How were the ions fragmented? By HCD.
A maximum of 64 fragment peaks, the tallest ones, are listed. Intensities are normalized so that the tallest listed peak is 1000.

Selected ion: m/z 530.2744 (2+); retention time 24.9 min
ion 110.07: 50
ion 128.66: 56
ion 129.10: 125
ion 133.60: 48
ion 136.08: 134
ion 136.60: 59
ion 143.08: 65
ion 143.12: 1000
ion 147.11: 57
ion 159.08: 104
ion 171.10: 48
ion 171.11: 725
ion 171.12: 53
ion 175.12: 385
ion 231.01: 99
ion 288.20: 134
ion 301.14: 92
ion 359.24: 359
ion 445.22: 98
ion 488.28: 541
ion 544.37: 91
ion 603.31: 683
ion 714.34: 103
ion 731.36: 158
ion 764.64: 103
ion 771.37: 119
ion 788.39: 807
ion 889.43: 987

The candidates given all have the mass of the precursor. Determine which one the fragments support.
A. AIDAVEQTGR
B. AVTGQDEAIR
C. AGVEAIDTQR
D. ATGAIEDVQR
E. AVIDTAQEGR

AVTGQDEAIR, candidate B.

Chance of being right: 99%
Fragment annotation: 143.12 = a(2); 889.43 = y(8); 788.39 = y(7); 171.11 = b(2); 603.31 = y(5); 488.28 = y(4); 175.12 = y(1); 359.24 = y(3); 731.36 = y(6); 288.20 = y(2); 159.08 = internal TG; 714.34 = y(6)-NH3; 445.22 = y(8)^2